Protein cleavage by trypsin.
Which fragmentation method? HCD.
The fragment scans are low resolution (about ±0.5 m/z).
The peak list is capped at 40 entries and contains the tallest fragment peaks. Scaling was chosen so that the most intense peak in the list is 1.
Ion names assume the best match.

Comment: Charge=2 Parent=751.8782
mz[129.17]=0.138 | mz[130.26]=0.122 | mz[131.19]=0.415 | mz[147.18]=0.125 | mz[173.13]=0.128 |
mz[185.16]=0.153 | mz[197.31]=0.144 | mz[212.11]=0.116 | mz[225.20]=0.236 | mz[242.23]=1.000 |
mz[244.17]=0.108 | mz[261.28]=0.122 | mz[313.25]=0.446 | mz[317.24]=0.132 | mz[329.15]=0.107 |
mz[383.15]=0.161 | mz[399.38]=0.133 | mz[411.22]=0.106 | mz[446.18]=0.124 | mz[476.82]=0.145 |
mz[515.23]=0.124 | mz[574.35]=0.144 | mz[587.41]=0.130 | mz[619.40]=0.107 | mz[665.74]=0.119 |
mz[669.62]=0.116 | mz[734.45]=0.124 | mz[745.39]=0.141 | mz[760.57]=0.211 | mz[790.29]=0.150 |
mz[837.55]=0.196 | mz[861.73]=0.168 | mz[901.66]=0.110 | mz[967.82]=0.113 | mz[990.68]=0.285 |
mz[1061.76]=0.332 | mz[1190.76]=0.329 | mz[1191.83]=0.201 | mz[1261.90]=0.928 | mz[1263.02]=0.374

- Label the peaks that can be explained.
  {"y1 +K": 147.18, "y3 +AV": 317.24, "y4 +E": 446.18, "y5 +Q": 574.35, "y6 +W": 760.57, "y7 +T": 861.73, "y8 +E": 990.68, "y9 +A": 1061.76, "y10 +E": 1190.76, "y11 +A": 1261.90, "b2 +LQ": 242.23, "b3 +A": 313.25, "y1-H2O": 129.17, "b2-NH3": 225.20, "y10 isotope": 1191.83, "y11 isotope": 1263.02}

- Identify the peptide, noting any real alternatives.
  LQAEAETWQEAVK
Posterior probability: 99%

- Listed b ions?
  b2 and b3.